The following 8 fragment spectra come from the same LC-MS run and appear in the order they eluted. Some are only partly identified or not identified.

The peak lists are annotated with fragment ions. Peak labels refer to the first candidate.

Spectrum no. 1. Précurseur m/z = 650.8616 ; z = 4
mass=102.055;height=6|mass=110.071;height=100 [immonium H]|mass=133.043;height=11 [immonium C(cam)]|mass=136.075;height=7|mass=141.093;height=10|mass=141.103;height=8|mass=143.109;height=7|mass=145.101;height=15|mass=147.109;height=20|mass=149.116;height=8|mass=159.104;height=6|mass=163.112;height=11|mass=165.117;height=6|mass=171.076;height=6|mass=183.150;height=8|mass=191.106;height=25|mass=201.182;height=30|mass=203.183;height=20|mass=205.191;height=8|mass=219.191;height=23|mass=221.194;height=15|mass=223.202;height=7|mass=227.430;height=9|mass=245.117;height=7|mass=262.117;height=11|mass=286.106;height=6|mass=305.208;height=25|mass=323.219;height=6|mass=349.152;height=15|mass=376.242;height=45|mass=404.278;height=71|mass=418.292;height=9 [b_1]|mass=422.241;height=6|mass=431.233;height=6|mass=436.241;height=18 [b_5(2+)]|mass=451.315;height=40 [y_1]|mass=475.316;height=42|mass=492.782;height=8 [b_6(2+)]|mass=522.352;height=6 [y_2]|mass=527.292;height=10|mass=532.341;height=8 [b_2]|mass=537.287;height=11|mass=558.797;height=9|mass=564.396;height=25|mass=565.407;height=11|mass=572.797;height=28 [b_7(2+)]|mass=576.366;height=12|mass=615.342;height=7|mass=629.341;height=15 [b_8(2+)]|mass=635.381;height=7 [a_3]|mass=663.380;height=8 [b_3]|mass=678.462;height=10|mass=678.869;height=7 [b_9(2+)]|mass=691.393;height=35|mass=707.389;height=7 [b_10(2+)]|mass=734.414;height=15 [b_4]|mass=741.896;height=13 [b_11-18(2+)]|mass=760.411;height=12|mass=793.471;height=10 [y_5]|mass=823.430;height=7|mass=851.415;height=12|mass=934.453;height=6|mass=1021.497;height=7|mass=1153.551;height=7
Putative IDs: {"[iTRAQ8plex]-INMAHLC[Carbamidomethyl]IVGSHAVN[Deamidated]GVAK[iTRAQ8plex]": "very likely, 90%"}
Residues the ladder does not order: S11-V14, N15-V17

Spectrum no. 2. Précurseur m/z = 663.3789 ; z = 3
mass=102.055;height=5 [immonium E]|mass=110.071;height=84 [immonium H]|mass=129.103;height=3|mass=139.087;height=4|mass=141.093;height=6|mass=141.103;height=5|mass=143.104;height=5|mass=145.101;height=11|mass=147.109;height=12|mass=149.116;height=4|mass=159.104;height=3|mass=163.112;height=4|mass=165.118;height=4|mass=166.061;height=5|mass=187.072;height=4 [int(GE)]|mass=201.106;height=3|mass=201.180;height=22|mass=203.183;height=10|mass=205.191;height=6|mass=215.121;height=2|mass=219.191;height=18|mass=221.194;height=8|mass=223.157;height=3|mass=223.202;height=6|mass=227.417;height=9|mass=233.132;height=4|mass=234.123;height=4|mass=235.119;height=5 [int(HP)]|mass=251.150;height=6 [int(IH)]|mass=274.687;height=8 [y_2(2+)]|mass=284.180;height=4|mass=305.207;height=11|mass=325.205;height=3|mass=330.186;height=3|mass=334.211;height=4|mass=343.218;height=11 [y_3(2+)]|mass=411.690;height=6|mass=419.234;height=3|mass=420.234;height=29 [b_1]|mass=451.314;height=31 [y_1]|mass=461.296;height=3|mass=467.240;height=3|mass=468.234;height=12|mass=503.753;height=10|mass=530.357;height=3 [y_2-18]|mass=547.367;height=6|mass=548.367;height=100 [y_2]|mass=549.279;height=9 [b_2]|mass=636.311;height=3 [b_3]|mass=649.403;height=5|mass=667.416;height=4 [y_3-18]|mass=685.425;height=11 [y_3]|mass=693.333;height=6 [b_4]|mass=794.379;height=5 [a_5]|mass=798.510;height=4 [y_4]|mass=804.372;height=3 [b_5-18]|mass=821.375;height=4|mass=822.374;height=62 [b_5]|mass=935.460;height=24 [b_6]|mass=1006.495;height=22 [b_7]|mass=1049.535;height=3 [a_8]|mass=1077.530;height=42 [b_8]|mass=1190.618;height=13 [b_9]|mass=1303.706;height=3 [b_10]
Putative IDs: {"[iTRAQ8plex]-N[Deamidated]ESGEIAAIIHPK[iTRAQ8plex]": "near certain, 99%"}
Residues the ladder does not order: none

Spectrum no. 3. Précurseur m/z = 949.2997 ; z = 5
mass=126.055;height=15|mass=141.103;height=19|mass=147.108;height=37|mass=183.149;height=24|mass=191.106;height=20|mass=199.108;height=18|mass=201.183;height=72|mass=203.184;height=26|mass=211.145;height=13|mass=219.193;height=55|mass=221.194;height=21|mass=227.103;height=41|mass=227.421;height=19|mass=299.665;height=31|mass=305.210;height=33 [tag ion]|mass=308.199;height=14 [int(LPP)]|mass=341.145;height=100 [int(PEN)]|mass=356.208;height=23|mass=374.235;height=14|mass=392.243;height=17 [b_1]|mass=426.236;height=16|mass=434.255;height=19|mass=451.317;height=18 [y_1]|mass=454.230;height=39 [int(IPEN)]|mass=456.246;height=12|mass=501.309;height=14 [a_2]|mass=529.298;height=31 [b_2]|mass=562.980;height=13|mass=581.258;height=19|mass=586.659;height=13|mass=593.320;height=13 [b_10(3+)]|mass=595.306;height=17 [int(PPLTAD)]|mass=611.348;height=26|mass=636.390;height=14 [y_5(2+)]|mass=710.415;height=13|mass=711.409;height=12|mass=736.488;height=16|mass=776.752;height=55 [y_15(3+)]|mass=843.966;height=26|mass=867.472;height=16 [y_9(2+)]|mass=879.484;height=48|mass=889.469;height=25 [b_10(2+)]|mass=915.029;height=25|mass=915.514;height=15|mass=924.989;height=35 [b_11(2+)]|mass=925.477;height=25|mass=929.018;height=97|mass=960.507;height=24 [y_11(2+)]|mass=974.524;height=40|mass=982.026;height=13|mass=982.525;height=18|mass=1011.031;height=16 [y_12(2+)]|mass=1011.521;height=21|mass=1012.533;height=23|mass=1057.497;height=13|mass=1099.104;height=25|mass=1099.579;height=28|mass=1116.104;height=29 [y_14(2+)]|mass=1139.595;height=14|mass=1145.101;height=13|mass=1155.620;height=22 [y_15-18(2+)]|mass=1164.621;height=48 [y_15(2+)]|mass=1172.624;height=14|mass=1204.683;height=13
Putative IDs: {"[iTRAQ8plex]-SHC[Carbamidomethyl]IAEVEK[iTRAQ8plex]DAIPENLPPLTADFAEDK[iTRAQ8plex]DVC[Propionamide]K[iTRAQ8plex]": "long shot, 35%"}

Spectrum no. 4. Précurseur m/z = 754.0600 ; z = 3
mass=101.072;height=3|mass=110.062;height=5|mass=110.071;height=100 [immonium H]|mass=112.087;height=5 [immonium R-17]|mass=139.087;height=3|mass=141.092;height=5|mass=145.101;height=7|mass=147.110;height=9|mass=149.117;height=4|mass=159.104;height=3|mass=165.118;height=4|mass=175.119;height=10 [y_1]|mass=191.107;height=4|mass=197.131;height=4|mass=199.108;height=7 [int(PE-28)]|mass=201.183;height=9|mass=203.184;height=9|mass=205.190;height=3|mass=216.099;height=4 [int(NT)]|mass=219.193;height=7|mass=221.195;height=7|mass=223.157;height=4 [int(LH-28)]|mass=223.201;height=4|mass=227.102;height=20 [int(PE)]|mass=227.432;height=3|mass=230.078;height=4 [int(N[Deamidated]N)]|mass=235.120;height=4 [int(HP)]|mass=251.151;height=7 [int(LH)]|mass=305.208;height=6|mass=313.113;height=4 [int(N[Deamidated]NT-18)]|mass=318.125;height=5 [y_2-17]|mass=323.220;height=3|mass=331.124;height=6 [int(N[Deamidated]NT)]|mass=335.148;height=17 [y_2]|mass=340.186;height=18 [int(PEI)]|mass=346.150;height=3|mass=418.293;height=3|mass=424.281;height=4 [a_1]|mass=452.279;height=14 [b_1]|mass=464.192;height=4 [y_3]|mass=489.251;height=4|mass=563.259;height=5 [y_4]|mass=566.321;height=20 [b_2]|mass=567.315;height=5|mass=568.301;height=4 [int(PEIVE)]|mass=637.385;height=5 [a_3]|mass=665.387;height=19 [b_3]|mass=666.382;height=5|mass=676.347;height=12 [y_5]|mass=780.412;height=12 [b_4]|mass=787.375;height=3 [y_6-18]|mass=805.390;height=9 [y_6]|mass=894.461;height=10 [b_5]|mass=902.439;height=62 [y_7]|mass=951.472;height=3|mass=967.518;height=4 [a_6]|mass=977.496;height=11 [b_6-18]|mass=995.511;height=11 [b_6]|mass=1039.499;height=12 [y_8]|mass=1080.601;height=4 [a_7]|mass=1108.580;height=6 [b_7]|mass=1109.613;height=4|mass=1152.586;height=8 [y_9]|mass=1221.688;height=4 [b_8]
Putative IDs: {"[iTRAQ8plex]-FNVN[Deamidated]NTILHPEIVEC[Carbamidomethyl]R": "very likely, 85%", "[iTRAQ8plex]-FNVNN[Deamidated]TILHPEIVEC[Carbamidomethyl]R": "long shot, 10%"}
Too few site-determining ions to place the modification firmly.
Residues the ladder does not order: none

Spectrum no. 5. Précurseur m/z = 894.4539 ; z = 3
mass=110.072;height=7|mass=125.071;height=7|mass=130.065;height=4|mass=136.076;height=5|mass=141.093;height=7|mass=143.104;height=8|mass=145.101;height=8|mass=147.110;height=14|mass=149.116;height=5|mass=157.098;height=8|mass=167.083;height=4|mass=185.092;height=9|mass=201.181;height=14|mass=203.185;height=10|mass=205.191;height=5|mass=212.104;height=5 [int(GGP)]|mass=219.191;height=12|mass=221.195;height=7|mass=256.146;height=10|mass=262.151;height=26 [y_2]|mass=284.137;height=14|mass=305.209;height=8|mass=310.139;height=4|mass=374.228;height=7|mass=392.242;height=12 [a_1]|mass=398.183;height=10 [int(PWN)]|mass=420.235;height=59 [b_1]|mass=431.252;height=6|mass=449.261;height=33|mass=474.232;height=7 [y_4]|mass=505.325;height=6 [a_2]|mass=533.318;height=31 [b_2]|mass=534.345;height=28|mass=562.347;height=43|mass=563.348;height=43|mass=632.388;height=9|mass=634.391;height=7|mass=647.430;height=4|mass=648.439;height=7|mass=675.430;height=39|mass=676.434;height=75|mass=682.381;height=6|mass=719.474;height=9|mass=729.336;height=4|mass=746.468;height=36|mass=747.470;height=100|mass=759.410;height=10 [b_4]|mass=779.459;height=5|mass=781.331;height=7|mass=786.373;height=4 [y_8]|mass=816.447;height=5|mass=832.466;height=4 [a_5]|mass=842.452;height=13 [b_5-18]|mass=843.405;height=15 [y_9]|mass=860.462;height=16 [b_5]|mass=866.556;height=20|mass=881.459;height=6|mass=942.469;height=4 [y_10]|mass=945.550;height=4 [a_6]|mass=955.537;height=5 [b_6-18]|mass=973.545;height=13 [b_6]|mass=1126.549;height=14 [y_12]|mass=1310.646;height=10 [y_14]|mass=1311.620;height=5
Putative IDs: {"[iTRAQ8plex]-DLPETIPWNPSPSVGGPGTPDSR as its M+1 isotope": "very likely, 95%"}
Residues the ladder does not order: P3-E4, P7-N9, P10-S11, P12-S13, G16-T19, P20-D21, S22-R23

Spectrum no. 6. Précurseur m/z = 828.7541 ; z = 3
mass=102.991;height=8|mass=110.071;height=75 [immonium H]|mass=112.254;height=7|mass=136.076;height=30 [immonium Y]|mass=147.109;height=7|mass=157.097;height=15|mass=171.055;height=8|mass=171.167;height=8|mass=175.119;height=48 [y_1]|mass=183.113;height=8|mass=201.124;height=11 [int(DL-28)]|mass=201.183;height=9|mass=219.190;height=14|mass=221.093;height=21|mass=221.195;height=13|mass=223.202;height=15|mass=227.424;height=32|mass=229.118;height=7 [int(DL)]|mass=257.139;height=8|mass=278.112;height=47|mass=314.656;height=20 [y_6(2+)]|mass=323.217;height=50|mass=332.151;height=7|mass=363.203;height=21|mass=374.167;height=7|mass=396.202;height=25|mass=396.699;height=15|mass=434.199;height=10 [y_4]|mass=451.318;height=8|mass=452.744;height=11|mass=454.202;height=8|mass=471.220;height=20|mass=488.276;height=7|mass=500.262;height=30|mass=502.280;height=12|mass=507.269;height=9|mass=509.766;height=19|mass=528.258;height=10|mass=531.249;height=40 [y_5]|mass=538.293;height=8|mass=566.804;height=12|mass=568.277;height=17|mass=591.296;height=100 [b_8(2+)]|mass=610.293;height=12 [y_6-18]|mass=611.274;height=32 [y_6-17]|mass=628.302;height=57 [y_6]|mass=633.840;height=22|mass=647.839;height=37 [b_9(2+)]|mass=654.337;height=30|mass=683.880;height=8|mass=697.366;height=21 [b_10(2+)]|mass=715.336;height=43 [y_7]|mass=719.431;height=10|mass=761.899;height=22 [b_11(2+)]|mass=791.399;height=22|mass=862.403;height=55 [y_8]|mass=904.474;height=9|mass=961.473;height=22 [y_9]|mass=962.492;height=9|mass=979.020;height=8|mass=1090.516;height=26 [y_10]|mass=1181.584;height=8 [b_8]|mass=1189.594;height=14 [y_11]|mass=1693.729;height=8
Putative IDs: {"[iTRAQ8plex]-YGGLHFSDLVEVFSPPGSDR as its M+1 isotope": "near certain, 99%"}
Residues the ladder does not order: Y1-D8, G17-D19

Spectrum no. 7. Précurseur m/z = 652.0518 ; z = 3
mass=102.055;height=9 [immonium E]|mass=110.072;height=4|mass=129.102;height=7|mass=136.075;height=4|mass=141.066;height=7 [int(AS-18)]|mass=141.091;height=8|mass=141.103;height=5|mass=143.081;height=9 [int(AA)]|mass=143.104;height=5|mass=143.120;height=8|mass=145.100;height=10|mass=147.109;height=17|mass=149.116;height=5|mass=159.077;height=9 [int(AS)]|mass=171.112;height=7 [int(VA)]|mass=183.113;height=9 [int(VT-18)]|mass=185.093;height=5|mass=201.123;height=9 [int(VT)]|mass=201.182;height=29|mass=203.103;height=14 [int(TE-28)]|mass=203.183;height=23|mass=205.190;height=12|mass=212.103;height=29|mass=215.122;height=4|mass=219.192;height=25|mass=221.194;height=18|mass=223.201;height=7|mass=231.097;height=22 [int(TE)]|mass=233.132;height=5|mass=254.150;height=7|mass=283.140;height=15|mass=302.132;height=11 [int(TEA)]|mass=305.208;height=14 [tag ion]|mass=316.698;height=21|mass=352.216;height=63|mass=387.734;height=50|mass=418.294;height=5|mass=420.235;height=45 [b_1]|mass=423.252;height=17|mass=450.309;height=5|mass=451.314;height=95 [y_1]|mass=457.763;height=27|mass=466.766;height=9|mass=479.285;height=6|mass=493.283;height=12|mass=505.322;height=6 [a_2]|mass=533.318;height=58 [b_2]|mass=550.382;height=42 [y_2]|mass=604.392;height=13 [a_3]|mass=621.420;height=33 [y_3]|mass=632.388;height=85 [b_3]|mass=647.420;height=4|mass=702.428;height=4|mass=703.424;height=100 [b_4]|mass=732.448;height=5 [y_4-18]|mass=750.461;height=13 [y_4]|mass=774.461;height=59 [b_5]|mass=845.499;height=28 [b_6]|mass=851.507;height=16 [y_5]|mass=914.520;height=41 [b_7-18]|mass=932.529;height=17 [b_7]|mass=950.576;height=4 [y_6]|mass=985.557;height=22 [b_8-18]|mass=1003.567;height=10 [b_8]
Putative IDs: {"[iTRAQ8plex]-DLVAAASAVTEAVK[iTRAQ8plex] as its M+1 isotope": "near certain, 99%"}
Residues the ladder does not order: none

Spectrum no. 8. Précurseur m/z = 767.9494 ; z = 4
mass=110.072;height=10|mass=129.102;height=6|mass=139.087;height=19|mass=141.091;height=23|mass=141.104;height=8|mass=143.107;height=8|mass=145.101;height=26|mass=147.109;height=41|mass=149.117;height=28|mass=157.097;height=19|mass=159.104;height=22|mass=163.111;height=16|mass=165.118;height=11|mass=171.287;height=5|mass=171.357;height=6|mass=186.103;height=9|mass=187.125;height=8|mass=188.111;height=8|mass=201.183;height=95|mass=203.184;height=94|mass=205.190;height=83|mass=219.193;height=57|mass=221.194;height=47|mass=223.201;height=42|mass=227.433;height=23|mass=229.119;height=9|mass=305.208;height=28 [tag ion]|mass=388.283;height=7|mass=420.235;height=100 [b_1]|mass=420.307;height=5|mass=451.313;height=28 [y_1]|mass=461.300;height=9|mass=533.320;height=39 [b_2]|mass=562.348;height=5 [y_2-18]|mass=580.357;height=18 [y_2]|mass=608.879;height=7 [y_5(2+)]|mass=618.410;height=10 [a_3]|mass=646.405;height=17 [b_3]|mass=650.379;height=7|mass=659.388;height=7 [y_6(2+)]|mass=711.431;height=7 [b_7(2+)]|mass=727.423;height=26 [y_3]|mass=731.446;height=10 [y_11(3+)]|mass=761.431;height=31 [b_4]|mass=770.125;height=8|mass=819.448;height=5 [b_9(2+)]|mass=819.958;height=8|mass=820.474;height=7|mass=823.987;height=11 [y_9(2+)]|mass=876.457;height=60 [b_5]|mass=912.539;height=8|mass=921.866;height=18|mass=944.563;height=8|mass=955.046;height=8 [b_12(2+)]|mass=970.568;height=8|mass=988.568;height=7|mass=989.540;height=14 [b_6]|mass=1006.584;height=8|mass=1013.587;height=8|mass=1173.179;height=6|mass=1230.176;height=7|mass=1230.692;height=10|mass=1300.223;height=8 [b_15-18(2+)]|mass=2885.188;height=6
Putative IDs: {"[iTRAQ8plex]-DLLDDLK[iTRAQ8plex]SELTGK[iTRAQ8plex]FEK[iTRAQ8plex] as its M+1 isotope": "near certain, 99%"}
Residues the ladder does not order: S8-E9

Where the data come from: Derived from Capra hircus. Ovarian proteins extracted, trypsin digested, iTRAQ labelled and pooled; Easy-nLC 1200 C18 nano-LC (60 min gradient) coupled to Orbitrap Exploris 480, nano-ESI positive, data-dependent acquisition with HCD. Conditions of this sample: strain: Anhui white goat; material: ovary; itraq mix: prepubertal and pubertal ovaries. Protein cleavage by trypsin.